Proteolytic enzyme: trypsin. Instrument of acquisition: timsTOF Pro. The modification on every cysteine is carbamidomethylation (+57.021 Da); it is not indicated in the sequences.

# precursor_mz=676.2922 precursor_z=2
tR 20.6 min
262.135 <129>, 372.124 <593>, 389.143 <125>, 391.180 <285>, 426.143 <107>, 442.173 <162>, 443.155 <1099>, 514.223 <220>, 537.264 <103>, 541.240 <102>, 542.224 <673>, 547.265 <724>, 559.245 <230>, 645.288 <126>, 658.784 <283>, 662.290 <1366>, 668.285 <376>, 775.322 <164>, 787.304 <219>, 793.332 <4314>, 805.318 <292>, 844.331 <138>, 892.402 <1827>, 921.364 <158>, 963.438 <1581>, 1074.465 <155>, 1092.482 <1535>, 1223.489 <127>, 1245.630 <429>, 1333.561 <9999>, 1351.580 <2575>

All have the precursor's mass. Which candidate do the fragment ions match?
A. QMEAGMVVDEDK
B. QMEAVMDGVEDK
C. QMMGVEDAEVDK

B
A count of matched b and y ions gives 6 for A, 11 for B and 2 for C.

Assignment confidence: very strong
Fragment annotation:
* 793.332 = y7
* 1351.580 = p
* 892.402 = y8
* 963.438 = y9
* 1092.482 = y10
* 662.290 = y6
* 443.155 = b4-NH3
* 547.265 = y5
* 542.224 = b5-NH3
* 372.124 = b3-NH3
* 805.318 = b7
* 391.180 = y3
* 559.245 = b5
* 787.304 = b7-H2O
* 775.322 = y7-H2O
* 442.173 = b4-H2O
* 1074.465 = y10-H2O
* 844.331 = b8-H2O
* 262.135 = y2
* 389.143 = b3
* 541.240 = b5-H2O